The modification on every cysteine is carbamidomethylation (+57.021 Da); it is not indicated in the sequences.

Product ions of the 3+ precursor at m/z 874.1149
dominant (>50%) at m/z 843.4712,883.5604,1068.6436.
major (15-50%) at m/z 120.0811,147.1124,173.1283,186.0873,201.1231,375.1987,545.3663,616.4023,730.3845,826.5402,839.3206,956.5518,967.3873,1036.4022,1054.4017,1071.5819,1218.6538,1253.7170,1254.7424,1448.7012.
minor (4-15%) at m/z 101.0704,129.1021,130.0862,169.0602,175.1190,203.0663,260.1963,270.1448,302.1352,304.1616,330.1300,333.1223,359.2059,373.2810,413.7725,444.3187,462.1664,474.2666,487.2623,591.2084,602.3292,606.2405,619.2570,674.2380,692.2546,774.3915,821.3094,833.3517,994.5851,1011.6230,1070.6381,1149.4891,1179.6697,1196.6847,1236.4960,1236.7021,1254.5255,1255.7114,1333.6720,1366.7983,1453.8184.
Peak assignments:
* 147.1124 = y(1)
* 260.1963 = y(2)
* 373.2810 = y(3)
* 444.3187 = y(4)
* 545.3663 = y(5)
* 616.4023 = y(6)
* 826.5402 = y(8)
* 413.7725 = y(8)(2+)
* 883.5604 = y(9)
* 1011.6230 = y(10)
* 1068.6436 = y(11)
* 1196.6847 = y(12)
* 1253.7170 = y(13)
* 1366.7983 = y(14)
* 1453.8184 = y(15)
* 333.1223 = b(3)
* 462.1664 = b(4)
* 591.2084 = b(5)
* 692.2546 = b(6)
* 839.3206 = b(7)
* 967.3873 = b(8)
* 1054.4017 = b(9)
* 1254.5255 = b(11)
* 129.1021 = y(1)-H2O
* 130.0862 = y(1)-NH3
* 994.5851 = y(10)-NH3
* 1179.6697 = y(12)-NH3
* 1236.7021 = y(13)-NH3
* 1071.5819 = y(21)-NH3(2+)
* 674.2380 = b(6)-H2O
* 821.3094 = b(7)-H2O
* 1036.4022 = b(9)-H2O
* 1149.4891 = b(10)-H2O
* 173.1283 = int SI-CO
* 186.0873 = int GQ
* 201.1231 = int SI
* 101.0704 = imm. Q
* 120.0811 = imm. F
Putative peptide: M(+15.99)GQEETFQSISLGQGQGPIATALIK, 0.99
Precursor error: +0.6 ppm
Intensity explained: 65%
Backbone bonds with an ion: 21 of 24
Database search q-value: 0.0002
Source protein: Dynein heavy chain at 62B (Dhc62B, Q7KVA7)
Taxon: Drosophila melanogaster
Measured neutral mass: 2619.323 Da
Stretches of unproven order: M1-Q3, P18-I19
Looks chimeric with: SDVNDFDIIQQVAER/2 at m/z 874.93, with y(1) 175.1190, b(2) 203.0663, b(3) 302.1352, y(2) 304.1616, y(3) 375.1987, y(4) 474.2666, y(5) 602.3292, y(6) 730.3845, y(7) 843.4712, y(8) 956.5518, y(10) 1218.6538, y(11) 1333.6720

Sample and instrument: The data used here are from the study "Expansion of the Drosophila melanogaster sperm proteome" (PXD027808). The origin of the sample is Drosophila melanogaster. Experimental condition: strain: w1118; material: sperm from seminal vesicles; time: 7 days old; medium: cornmeal medium. The proteins had been digested by trypsin. Instrument = Q Exactive.